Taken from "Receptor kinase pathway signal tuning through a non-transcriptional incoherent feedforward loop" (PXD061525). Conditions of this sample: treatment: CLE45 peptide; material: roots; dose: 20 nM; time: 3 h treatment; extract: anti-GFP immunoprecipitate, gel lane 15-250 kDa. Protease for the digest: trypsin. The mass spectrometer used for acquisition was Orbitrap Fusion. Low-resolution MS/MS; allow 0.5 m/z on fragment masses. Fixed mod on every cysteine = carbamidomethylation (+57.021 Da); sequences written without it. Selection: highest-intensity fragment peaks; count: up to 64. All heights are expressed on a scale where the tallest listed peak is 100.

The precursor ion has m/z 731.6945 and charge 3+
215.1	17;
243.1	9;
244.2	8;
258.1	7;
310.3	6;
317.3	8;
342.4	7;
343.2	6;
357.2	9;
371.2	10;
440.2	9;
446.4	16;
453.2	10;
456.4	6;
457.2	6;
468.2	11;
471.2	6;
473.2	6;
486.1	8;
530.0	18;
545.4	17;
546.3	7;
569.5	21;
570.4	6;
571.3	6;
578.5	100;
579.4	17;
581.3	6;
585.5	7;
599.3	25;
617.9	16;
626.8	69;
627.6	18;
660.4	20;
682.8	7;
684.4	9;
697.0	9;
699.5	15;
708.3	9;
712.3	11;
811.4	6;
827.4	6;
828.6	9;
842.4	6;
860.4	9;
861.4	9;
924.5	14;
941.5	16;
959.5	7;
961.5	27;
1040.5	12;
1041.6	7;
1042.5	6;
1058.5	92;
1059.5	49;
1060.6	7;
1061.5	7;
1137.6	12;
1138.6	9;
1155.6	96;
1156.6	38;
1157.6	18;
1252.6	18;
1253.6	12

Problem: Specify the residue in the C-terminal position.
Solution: R (arginine).

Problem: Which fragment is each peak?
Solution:
- y3 +AAR, 317.3
- y4 +E, 446.4
- y5 +V, 545.4
- y6 +D, 660.4
- y8 +EA, 860.4
- y9 +T, 961.5
- y10 +P, 1058.5
- y10(2+), 530.0
- y11 +P, 1155.6
- y11(2+), 578.5
- y12 +P, 1252.6
- y12(2+), 626.8
- b2 +LE, 243.1
- b3 +Q, 371.2
- b5 +DL, 599.3
- b6 +I, 712.3
- b7 +D, 827.4
- b8 +N, 941.5
- b8(2+), 471.2
- y8-H2O, 842.4
- y11-H2O, 1137.6
- y11-H2O(2+), 569.5
- y12-H2O(2+), 617.9
- b4-H2O, 468.2
- b5-H2O, 581.3
- b8-NH3, 924.5
- a2, 215.1
- y19(2+) or y10-H2O, 1040.5
- y5 iso1, 546.3
- y10 iso1, 1059.5
- y11-H2O iso1, 1138.6
- y11 iso1, 1156.6
- y12 iso1, 1253.6

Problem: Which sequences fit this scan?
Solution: LEQDLIDNPPPTEADVEAAR (very strong, 99%)

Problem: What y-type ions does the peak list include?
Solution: y3, y4, y5, y6, y8, y9, y10, y11 and y12.

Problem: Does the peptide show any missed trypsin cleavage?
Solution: No.